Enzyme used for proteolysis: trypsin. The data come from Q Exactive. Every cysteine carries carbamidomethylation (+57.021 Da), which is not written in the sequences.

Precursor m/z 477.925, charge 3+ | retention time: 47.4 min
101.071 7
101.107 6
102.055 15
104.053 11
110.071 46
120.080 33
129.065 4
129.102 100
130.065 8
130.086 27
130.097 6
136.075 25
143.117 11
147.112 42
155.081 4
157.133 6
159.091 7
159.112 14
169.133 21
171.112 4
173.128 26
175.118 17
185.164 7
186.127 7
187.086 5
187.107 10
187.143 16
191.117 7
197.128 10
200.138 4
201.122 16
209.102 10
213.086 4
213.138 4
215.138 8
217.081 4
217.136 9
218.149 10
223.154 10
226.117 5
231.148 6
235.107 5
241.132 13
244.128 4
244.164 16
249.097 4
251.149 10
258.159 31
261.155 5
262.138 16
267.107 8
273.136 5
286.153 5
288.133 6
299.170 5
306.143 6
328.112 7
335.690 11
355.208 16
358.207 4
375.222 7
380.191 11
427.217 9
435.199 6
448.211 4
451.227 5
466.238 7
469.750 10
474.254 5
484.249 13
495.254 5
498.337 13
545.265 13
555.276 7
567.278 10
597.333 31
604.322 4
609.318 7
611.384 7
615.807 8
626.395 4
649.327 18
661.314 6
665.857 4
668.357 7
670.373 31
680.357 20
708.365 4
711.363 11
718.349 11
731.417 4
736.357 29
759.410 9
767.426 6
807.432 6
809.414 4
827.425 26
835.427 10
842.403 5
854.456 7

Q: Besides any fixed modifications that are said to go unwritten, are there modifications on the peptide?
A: None to report.

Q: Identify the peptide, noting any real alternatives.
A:
* TLRYDSVLEHAK (secure, 99%)

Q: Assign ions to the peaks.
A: 101.11 is imm K; 102.06 is imm E; 110.07 is imm H; 129.10 is y1-18; 130.09 is y1-17; 136.08 is imm Y; 147.11 is y1; 187.14 is a2; 197.13 is b2-18; 200.14 is y2-18; 201.12 is y2-17; 215.14 is b2; 218.15 is y2; 299.17 is y5^2; 355.21 is y3; 380.19 is LEH internal; 435.20 is RYD internal; 451.23 is LEHA internal; 466.24 is y4-18; 484.25 is y4; 597.33 is y5; 609.32 is y10^2; 649.33 is b5; 665.86 is y11^2; 708.37 is a6; 718.35 is b6-18; 736.36 is b6; 807.43 is a7; 835.43 is b7